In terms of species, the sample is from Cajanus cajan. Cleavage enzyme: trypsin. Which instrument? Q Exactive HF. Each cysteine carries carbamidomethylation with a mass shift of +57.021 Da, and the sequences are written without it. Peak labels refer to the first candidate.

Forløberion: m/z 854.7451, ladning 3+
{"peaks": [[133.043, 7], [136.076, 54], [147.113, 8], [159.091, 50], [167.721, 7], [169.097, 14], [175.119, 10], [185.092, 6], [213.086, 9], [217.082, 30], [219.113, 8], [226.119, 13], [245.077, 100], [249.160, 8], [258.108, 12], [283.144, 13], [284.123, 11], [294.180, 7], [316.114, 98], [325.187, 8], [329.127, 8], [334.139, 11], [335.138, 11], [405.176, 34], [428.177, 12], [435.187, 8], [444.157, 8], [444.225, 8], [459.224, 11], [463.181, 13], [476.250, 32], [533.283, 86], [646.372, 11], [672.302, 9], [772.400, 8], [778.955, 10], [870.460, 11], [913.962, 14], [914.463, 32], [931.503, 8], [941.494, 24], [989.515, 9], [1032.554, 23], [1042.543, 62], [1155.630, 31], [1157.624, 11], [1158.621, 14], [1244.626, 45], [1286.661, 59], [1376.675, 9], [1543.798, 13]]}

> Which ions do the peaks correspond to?
  175.12 y1
  533.28 y4
  646.37 y5
  870.46 y7
  941.49 y8
  1042.54 y9
  1155.63 y10
  1286.66 y11
  1543.80 y14
  772.40 y14 2+
  913.96 y17 2+
  245.08 b2
  316.11 b3
  463.18 b4
  217.08 a2
  435.19 a4
  169.10 int(PA)
  219.11 int(AF)
  284.12 int(PAD)
  329.13 int(CPA)
  428.18 int(PADGS)
  444.16 int(CPAD)
  133.04 imm(C(cam))

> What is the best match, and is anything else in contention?
DEAFLCPADGSIMITASHLPFNR
How sure: 99%
Not ruled out: nothing close

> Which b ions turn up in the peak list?
b2, b3 and b4.

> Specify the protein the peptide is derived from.
phosphoglucomutase (alpha-D-glucose-1,6-bisphosphate-dependent) (KK1_025091, A0A151SE71), residues 173 to 195.